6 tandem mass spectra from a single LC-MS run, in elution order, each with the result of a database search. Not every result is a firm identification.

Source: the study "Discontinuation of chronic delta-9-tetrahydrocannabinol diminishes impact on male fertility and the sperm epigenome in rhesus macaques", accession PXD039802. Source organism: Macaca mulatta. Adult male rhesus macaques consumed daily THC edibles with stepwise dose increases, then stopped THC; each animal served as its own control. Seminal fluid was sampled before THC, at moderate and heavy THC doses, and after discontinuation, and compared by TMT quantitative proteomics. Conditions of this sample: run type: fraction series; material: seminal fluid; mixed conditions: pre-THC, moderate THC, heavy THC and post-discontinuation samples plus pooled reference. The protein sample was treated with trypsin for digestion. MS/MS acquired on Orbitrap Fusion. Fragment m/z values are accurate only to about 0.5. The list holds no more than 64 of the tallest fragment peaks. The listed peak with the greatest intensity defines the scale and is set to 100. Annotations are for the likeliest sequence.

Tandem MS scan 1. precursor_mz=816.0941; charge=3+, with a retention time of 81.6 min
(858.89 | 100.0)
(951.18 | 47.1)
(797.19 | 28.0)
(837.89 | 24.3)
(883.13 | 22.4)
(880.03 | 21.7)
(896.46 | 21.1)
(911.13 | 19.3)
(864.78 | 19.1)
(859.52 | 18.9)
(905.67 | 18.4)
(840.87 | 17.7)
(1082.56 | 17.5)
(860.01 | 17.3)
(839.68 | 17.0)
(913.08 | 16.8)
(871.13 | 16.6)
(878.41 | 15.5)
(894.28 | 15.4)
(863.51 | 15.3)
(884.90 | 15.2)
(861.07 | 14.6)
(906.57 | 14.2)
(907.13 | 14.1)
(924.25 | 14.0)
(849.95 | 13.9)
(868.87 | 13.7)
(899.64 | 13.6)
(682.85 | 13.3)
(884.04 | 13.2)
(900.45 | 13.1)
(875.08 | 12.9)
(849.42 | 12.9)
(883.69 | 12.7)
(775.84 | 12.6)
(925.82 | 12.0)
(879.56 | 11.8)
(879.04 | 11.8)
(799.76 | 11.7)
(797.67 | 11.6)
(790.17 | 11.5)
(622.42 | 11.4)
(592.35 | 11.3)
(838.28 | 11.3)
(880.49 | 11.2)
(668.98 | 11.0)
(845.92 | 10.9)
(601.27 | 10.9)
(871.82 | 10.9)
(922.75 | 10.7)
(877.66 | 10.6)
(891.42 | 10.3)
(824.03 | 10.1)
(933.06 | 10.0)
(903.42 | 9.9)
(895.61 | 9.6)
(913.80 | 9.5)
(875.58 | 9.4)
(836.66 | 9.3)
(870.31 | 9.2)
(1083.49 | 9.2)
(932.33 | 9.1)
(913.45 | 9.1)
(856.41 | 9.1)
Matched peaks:
| m/z | ion |
|---|---|
| 896.46 | y5+ |
| 1082.56 | y6+ |
| 863.51 | b5+ |
| 622.42 | y3+ or b3+ |
| 913.08 | y12++ or b12++ |
| 1083.49 | y6+ 13C |
Putative IDs:
1) [TMTpro]-GIFQINSHYWC[Carbamidomethyl]NNGK[TMTpro] (prob. 55%)

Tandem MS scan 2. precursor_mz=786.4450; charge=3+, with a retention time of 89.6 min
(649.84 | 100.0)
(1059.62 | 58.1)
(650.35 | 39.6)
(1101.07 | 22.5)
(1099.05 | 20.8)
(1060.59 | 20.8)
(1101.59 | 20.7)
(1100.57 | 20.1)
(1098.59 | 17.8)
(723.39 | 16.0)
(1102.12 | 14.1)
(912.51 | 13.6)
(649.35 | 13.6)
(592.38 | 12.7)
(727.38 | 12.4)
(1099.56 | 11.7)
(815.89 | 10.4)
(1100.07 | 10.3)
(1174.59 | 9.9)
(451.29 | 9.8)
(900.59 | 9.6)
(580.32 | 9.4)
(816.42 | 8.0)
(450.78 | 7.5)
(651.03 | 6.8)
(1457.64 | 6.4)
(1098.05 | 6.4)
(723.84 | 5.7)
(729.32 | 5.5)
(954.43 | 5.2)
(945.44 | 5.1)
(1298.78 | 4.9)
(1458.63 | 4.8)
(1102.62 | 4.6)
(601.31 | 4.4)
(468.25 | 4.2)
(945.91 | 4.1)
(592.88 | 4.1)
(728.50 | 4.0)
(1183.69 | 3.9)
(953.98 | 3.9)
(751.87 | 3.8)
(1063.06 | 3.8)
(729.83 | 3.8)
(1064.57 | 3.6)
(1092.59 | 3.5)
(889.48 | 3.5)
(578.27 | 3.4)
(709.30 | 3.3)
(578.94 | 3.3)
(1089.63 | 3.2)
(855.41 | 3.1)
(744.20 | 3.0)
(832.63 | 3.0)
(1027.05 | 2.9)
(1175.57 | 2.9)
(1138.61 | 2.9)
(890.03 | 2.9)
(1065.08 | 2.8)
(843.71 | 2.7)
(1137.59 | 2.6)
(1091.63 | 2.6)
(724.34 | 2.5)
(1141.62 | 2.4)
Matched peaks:
| m/z | ion |
|---|---|
| 451.29 | y1+ |
| 580.32 | y2+ |
| 727.38 | y3+ |
| 855.41 | y4+ |
| 912.51 | y5+ |
| 1059.62 | y6+ |
| 1174.59 | y7+ |
| 1457.64 | y9+ |
| 729.32 | y9++ |
| 468.25 | b1+ |
| 900.59 | b2+ |
| 450.78 | b2++ |
| 1183.69 | b4+ |
| 592.38 | b4++ |
| 1298.78 | b5+ |
| 649.84 | b5++ |
| 723.39 | b6++ |
| 751.87 | b7++ |
| 815.89 | b8++ |
| 889.48 | b9++ |
| 953.98 | b10++ |
| 728.50 | y3+ 13C |
| 1060.59 | y6+ 13C |
| 1175.57 | y7+ 13C |
| 1458.63 | y9+ 13C |
Putative IDs:
1) [TMTpro]-YK[TMTpro]PWN[Deamidated]FGQFEK[TMTpro] (prob. 99%)

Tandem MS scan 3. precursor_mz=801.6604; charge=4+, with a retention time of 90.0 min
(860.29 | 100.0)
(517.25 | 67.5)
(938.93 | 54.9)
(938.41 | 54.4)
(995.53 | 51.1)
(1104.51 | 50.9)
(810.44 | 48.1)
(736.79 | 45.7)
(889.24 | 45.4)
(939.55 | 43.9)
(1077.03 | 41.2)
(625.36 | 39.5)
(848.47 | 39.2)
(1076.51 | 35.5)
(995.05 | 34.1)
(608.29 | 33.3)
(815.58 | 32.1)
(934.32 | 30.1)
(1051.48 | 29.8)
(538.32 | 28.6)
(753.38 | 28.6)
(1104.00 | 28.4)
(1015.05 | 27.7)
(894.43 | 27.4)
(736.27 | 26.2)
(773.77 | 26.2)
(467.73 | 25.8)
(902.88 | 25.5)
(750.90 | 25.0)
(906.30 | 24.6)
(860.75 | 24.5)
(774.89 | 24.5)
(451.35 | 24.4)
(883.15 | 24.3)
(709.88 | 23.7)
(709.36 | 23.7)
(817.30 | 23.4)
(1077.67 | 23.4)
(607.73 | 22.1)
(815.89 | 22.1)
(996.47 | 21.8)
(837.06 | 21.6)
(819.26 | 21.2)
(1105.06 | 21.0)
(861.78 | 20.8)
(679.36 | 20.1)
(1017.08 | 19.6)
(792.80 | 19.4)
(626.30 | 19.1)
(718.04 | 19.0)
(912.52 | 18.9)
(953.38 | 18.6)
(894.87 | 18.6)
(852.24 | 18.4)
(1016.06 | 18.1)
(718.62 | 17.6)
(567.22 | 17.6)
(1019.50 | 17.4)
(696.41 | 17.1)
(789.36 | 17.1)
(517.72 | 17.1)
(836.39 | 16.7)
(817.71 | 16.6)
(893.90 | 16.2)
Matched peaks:
| m/z | ion |
|---|---|
| 451.35 | y1+ |
| 538.32 | y2+ |
| 625.36 | y3+ |
| 696.41 | y4+ |
| 753.38 | y5+ |
| 810.44 | y6+ |
| 996.47 | y7+ |
| 709.36 | y10++ |
| 902.88 | y13++ |
| 938.93 | y14++ |
| 995.05 | y15++ |
| 1077.03 | y16++ |
| 608.29 | b3+ |
| 679.36 | b4+ |
| 1051.48 | b8+ |
| 1104.51 | b17++ |
| 860.29 | b21+++ |
| 893.90 | b14++ or y13-H2O++ |
| 626.30 | y3+ 13C |
Putative IDs:
1) [TMTpro]-MTAADGTVYIAQQMHFHWGGASSK[TMTpro] picked at isotope +1 (prob. 95%)

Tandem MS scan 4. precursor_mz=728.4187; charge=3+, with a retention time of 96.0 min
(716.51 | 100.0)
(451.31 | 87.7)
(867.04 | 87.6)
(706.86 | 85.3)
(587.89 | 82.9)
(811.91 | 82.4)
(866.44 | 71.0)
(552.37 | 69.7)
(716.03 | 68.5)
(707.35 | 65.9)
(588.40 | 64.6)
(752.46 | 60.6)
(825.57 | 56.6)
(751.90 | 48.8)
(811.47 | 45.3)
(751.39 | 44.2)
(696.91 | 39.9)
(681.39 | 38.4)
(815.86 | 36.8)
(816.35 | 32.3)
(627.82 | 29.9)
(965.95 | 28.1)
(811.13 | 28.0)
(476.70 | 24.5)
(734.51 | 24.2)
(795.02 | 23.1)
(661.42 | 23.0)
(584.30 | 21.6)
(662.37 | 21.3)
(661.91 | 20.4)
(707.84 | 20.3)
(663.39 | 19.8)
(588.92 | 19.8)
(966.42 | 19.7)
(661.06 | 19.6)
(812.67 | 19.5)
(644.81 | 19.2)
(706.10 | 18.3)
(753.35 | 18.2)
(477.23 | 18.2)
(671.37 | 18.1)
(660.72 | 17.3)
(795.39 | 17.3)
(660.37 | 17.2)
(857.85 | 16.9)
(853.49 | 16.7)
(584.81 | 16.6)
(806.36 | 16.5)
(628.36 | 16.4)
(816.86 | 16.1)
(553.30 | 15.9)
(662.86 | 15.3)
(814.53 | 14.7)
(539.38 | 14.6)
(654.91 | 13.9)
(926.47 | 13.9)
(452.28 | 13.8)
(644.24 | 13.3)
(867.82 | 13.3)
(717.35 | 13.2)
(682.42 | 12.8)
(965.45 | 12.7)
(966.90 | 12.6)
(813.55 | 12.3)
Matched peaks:
| m/z | ion |
|---|---|
| 451.31 | y1+ |
| 552.37 | y2+ |
| 681.39 | y3+ |
| 752.46 | y4+ |
| 926.47 | b5+ |
| 716.03 | b11++ |
| 751.90 | b12++ |
| 816.35 | b13++ |
| 866.44 | b14++ |
| 452.28 | y1+ 13C |
| 753.35 | y4+ 13C |
Putative IDs:
1) [TMTpro]-TFFLLGTTSSAAETK[TMTpro] picked at isotope +1 (prob. 99%)

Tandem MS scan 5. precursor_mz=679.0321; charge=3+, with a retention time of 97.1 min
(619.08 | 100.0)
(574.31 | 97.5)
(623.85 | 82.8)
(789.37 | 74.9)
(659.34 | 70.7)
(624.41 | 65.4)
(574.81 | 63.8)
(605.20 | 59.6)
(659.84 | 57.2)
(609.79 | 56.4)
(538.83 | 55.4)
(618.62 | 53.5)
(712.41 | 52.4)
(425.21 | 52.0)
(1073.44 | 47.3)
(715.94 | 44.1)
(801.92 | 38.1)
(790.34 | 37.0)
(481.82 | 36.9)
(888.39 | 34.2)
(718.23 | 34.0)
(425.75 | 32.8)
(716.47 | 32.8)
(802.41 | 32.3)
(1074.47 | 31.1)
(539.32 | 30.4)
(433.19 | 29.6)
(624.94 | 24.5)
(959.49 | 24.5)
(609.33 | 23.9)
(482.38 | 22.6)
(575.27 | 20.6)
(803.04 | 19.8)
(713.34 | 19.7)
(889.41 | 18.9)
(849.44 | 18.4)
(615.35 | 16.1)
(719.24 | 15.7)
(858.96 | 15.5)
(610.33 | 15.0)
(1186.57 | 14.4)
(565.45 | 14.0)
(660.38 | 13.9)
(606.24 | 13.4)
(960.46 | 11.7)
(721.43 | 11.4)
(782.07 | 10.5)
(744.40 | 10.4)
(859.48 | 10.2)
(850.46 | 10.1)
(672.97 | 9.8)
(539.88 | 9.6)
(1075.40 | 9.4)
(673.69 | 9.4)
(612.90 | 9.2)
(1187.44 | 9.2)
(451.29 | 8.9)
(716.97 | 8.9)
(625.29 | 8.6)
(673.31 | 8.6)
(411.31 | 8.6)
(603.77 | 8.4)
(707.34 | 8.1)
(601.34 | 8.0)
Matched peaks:
| m/z | ion |
|---|---|
| 433.19 | y4+ |
| 605.20 | y6+ |
| 718.23 | y7+ |
| 789.37 | y8+ |
| 888.39 | y9+ |
| 959.49 | y10+ |
| 1073.44 | y11+ |
| 1186.57 | y12+ |
| 712.41 | b3+ |
| 849.44 | b4+ |
| 425.21 | b4++ |
| 481.82 | b5++ |
| 538.83 | b6++ |
| 574.31 | b7++ |
| 623.85 | b8++ |
| 659.34 | b9++ |
| 715.94 | b10++ |
| 744.40 | b11++ |
| 801.92 | b12++ |
| 858.96 | b14++ |
| 565.45 | b2+ or b7-H2O++ |
| 672.97 | prec-H2O+++ |
| 606.24 | y6+ 13C |
| 713.34 | b3+ 13C |
| 719.24 | y7+ 13C |
| 790.34 | y8+ 13C |
| 850.46 | b4+ 13C |
| 889.41 | y9+ 13C |
| 960.46 | y10+ 13C |
| 1074.47 | y11+ 13C |
| 1187.44 | y12+ 13C |
Putative IDs:
1) [TMTpro]-IFFHLNAVALGDGGHY (prob. 99%)

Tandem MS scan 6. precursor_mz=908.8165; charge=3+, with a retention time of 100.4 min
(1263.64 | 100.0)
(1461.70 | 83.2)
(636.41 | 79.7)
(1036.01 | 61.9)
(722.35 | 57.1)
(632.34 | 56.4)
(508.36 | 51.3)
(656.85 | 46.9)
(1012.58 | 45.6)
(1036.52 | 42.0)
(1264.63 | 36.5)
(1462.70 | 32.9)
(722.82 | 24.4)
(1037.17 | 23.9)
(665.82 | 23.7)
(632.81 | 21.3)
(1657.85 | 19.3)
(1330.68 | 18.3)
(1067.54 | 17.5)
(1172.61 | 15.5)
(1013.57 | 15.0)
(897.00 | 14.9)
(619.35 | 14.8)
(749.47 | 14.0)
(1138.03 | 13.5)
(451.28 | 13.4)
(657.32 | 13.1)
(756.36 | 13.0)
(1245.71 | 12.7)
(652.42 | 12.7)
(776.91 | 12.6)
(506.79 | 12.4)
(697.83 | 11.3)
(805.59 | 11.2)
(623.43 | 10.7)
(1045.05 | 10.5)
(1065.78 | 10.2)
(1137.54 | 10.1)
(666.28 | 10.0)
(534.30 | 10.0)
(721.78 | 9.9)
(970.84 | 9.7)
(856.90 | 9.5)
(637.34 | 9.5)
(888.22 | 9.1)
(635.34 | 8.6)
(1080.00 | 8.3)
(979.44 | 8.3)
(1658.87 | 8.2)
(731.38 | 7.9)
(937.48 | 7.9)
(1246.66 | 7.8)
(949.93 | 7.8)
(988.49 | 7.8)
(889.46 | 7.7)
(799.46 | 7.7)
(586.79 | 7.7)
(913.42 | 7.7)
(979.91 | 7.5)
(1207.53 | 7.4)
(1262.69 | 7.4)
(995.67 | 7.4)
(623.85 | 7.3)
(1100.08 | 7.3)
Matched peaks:
| m/z | ion |
|---|---|
| 451.28 | y1+ |
| 508.36 | y2+ |
| 636.41 | y3+ |
| 749.47 | y4+ |
| 1067.54 | y7+ |
| 534.30 | y7++ |
| 1263.64 | y9+ |
| 632.34 | y9++ |
| 697.83 | y10++ |
| 776.91 | y12++ |
| 856.90 | y13++ |
| 652.42 | b3+ |
| 799.46 | b4+ |
| 913.42 | b5+ |
| 1012.58 | b6+ |
| 506.79 | b6++ |
| 1172.61 | b7+ |
| 586.79 | b7++ |
| 1330.68 | b9+ |
| 665.82 | b9++ |
| 1461.70 | b10+ |
| 1657.85 | b12+ |
| 988.49 | b15++ |
| 1045.05 | b16++ |
| 1138.03 | b18++ |
| 619.35 | y3-NH3+ |
| 1245.71 | y9-H2O+ |
| 623.43 | y9-H2O++ |
| 995.67 | b6-NH3+ |
| 656.85 | b9-H2O++ |
| 722.35 | b10-H2O++ |
| 979.44 | b15-H2O++ |
| 1036.01 | b16-H2O++ |
| 1100.08 | b17-H2O++ |
| 637.34 | y3+ 13C |
| 1013.57 | b6+ 13C |
| 1264.63 | y9+ 13C |
| 1462.70 | b10+ 13C |
| 1658.87 | b12+ 13C |
Putative IDs:
1) [TMTpro]-TFVFNVC[Carbamidomethyl]GTMPVC[Carbamidomethyl]GTIQGK[TMTpro] (prob. 99%)